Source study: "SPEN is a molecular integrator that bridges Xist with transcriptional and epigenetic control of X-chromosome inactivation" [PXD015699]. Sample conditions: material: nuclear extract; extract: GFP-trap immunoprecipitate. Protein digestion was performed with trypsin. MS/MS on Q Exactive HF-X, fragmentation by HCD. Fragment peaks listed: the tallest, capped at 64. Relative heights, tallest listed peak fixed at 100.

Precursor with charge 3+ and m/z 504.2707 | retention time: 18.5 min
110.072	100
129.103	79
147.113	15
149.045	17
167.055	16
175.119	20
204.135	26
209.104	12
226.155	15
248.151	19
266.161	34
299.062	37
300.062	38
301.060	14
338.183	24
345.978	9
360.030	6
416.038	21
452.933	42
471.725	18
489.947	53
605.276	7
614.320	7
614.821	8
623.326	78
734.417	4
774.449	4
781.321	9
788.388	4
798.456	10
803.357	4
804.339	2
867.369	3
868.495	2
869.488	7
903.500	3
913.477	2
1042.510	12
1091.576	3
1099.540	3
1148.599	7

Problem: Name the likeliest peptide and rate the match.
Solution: HKPGSTETRALEGK - very strong, 99%

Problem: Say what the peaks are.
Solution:
y1	147.113
y2	204.135
y7	774.449
y8	903.500
y10	1091.576
y11	1148.599
y12²⁺	623.326
b2	266.161
y1-H2O	129.103
y12-H2O²⁺	614.320
b2-H2O	248.151
immonium H	110.072
y12-H2O²⁺ M+1	614.821